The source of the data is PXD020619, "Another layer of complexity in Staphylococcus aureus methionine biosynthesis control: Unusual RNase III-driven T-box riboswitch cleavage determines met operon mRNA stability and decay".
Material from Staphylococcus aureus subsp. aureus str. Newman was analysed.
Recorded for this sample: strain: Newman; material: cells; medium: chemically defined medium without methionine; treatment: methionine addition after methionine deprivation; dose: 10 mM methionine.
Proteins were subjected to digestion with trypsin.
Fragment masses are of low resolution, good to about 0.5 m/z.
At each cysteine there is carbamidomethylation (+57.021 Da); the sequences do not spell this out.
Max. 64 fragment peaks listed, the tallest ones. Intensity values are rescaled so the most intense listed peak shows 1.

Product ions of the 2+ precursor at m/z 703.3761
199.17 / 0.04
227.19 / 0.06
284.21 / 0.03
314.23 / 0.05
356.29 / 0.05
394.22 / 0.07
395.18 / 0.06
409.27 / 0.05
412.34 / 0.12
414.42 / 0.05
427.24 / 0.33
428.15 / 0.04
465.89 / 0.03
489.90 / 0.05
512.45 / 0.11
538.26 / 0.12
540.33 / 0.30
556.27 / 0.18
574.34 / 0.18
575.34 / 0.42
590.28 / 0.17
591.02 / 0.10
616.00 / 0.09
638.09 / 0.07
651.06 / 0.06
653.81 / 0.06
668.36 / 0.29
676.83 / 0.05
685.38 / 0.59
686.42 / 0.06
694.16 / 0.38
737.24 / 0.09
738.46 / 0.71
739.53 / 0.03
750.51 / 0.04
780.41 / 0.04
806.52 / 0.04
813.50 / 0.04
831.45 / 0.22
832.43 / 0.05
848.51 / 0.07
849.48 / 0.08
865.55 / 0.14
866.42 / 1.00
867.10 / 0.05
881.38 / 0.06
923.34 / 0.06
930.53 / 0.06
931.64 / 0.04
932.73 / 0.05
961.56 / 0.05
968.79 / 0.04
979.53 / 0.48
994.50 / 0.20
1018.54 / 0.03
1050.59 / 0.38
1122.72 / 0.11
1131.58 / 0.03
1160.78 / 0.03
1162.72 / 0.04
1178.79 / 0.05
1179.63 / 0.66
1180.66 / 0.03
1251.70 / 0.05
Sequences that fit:
- LIEAIQYYQEK[Label:13C(6)15N(2)] (99%)
Modifications: a heavy SILAC label on K11
Elemental formula: C59[13C]6H100N12[15N]2O20
Theoretical neutral mass: 1404.7380 Da
Mass error: -0.3 ppm
Intensity explained: 71%
Backbone bonds with an ion: 9 of 10
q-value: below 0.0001
Organism: Staphylococcus aureus
Identified fragments:
284.21 → y2
412.34 → y3
575.34 → y4
738.46 → y5
866.42 → y6
979.53 → y7
1050.59 → y8
1179.63 → y9
590.28 → y9^2
227.19 → b2
356.29 → b3
427.24 → b4
540.33 → b5
668.36 → b6
831.45 → b7
994.50 → b8
1122.72 → b9
1251.70 → b10
394.22 → y3-H2O
848.51 → y6-H2O
849.48 → y6-NH3
961.56 → y7-H2O
409.27 → b4-H2O
813.50 → b7-H2O
199.17 → a2
512.45 → a5
694.16 → precursor-H2O^2
428.15 → b4 iso1
739.53 → y5 iso1
832.43 → b7 iso1
1180.66 → y9 iso1